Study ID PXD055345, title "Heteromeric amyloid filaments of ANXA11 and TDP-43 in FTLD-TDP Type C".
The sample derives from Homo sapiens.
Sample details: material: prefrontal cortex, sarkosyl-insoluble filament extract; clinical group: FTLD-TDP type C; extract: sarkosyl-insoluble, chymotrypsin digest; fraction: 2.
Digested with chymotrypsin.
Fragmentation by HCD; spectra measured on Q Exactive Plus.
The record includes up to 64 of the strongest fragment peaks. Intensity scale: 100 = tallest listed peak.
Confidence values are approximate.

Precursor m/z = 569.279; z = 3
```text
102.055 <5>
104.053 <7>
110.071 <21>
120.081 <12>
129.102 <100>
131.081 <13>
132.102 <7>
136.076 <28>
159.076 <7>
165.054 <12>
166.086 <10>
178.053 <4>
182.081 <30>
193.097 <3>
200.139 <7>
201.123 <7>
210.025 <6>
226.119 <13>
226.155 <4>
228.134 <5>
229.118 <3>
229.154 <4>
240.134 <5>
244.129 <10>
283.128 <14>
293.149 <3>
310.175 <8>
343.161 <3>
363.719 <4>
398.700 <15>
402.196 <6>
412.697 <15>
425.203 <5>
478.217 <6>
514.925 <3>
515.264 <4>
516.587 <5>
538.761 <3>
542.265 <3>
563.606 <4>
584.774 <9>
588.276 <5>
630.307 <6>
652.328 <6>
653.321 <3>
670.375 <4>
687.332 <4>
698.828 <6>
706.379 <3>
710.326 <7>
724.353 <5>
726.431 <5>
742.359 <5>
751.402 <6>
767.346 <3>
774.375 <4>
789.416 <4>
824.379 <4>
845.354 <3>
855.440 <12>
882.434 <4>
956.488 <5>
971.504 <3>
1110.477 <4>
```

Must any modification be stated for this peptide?
None.

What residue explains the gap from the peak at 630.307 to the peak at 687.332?
It works out to 57.025, which fits glycine (G) (residue mass 57.021).

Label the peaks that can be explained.
m/z 182.081: y1
m/z 136.076: imm(Y)
m/z 110.071: imm(H)
m/z 412.697: b8++
m/z 131.081: a2
m/z 584.774: b11++
m/z 310.175: y2
m/z 104.053: imm(M)
m/z 159.076: b2
m/z 710.326: y12++
m/z 751.402: y6
m/z 698.828: b13++
m/z 478.217: b9++
m/z 630.307: b6
m/z 652.328: y5
m/z 402.196: b4
m/z 425.203: y3
m/z 516.587: y13+++
m/z 882.434: y7
m/z 824.379: b8
m/z 687.332: b7
m/z 563.606: precursor-NH3+++
m/z 774.375: y13++
m/z 343.161: int. NLD
m/z 293.149: y2-NH3
m/z 538.761: y9++

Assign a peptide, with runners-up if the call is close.
SAKDIDGHMVNLDKY - 99%